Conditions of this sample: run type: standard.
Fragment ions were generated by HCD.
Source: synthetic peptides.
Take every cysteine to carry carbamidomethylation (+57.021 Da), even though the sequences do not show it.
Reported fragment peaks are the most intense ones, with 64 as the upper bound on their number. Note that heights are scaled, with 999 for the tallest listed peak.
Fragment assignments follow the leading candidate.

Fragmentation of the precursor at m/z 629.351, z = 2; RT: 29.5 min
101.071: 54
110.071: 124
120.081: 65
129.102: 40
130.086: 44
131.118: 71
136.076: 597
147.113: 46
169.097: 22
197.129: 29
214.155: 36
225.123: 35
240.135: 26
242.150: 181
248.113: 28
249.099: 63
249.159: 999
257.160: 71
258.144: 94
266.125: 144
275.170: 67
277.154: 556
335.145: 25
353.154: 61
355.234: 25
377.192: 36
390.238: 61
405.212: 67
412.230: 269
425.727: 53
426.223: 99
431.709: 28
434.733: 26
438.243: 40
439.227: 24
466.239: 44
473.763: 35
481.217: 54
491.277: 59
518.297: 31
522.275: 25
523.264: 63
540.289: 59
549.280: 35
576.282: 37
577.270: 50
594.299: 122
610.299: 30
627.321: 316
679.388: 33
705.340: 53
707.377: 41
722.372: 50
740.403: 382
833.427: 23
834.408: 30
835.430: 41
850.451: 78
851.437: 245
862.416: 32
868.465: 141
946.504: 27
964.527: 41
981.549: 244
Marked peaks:
  147.113 y1 +K
  275.170 y2 +Q
  412.230 y3 +H
  540.289 y4 +Q
  627.321 y5 +S
  740.403 y6 +L
  868.465 y7 +Q
  434.733 y7++
  981.549 y8 +L
  491.277 y8++
  277.154 b2 +LY
  390.238 b3 +L
  518.297 b4 +Q
  129.102 y1-H2O
  130.086 y1-NH3
  257.160 y2-H2O
  258.144 y2-NH3
  522.275 y4-H2O
  523.264 y4-NH3
  610.299 y5-NH3
  850.451 y7-H2O
  851.437 y7-NH3
  425.727 y7-H2O++
  426.223 y7-NH3++
  964.527 y8-NH3
  249.159 a2
  214.155 internal-LQ-CO
  242.150 internal-LQ
  266.125 internal-QH
  335.145 internal-SQH-H2O
  353.154 internal-SQH
  355.234 internal-LQL
  405.212 internal-YLQ
  466.239 internal-LSQH
  481.217 internal-SQHQ
  101.071 Q immonium
  110.071 H immonium
  136.076 Y immonium
Proposed peptide: LYLQLSQHQK
Chance of being right: 0.99
Competing matches: none
Cleavages seen: 8 of 9
Precursor neutral mass: 1256.687 Da